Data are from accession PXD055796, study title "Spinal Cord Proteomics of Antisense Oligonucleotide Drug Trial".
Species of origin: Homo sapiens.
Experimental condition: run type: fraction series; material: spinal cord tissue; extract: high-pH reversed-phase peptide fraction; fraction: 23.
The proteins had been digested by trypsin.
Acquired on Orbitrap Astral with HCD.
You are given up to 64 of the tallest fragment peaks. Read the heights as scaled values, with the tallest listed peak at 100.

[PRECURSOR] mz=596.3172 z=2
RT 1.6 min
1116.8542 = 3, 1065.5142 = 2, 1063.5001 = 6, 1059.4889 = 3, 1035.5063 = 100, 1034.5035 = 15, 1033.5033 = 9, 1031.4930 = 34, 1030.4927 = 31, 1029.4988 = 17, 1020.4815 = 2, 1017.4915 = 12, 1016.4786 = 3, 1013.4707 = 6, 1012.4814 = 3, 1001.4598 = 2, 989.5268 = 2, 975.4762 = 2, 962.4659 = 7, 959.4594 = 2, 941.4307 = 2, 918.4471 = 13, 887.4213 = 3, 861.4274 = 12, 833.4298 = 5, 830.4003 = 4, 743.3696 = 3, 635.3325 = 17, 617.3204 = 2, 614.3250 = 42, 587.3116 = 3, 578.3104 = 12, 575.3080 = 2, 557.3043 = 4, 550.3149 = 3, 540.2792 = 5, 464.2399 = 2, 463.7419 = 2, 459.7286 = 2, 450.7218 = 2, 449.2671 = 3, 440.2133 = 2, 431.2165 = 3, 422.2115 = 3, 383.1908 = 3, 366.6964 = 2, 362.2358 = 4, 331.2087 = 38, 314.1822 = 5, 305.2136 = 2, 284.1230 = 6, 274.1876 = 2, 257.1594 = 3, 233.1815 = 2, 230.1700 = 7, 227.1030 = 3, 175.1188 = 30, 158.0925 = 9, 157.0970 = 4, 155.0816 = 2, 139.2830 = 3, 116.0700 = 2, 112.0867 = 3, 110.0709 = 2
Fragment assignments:
175.1188 y1
274.1876 y2
331.2087 y3
557.3043 y5
614.3250 y6
743.3696 y7
830.4003 y8
362.2358 b1
449.2671 b2
578.3104 b3
635.3325 b4
861.4274 b6
918.4471 b7
158.0925 y1-NH3
257.1594 y2-NH3
314.1822 y3-NH3
540.2792 y5-NH3
617.3204 b4-H2O
550.3149 a3
833.4298 a6
587.3116 prec-H2O++
284.1230 int. EGP
383.1908 int. PQ[Deamidated]GV
112.0867 R-NH3 immonium
305.2136 intact tag
Candidate sequences:
- [TMTpro]-GSEGPQ[Deamidated]GVR: 0.99
PTMs: a TMTpro tag on the N-terminus and deamidation on Q6
Chemical formula: C43[13C]7H83N13[15N]2O18
Calculated mass: 1190.6216 Da
Share of listed intensity explained: 43%
Bond coverage: 7 of 8
Protein: Collagen alpha-1(I) chain (COL1A1, P02452)
Location: 362-370
Species: Homo sapiens
Measured neutral mass: 1190.620 Da
Order not shown by the fragments: P5-Q6